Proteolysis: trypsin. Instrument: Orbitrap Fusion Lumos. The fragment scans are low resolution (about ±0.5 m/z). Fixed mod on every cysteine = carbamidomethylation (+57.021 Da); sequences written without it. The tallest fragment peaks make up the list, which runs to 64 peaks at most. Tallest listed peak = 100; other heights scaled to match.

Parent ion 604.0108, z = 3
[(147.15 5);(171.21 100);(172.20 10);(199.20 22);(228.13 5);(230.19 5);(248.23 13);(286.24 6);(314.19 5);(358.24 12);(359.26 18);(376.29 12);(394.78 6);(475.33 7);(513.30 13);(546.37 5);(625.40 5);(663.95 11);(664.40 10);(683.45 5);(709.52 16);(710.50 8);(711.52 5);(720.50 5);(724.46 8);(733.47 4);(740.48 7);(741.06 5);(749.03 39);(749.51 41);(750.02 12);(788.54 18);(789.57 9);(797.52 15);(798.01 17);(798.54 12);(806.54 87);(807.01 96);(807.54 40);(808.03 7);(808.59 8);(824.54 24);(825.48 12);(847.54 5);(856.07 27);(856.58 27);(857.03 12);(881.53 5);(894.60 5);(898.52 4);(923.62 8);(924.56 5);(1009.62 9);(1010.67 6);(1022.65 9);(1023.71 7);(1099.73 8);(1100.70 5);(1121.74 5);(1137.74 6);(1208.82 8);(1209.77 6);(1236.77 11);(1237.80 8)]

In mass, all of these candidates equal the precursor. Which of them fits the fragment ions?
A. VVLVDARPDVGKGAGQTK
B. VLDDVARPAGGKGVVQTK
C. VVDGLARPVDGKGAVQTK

VVDGLARPVDGKGAVQTK, labeled C.

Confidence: 99%
Peak assignments: 147.15 (y1); 248.23 (y2); 376.29 (y3); 475.33 (y4); 546.37 (y5); 788.54 (y8); 394.78 (y8²⁺); 1099.73 (y11); 663.95 (y13²⁺); 720.50 (y14²⁺); 749.03 (y15²⁺); 806.54 (y16²⁺); 856.07 (y17²⁺); 199.20 (b2); 314.19 (b3); 1022.65 (b10); 230.19 (y2-H2O); 358.24 (y3-H2O); 359.26 (y3-NH3); 797.52 (y16-H2O²⁺); 171.21 (a2); 286.24 (a3); 683.45 (a7); 789.57 (y8 13C); 1023.71 (b10 13C); 1100.70 (y11 13C)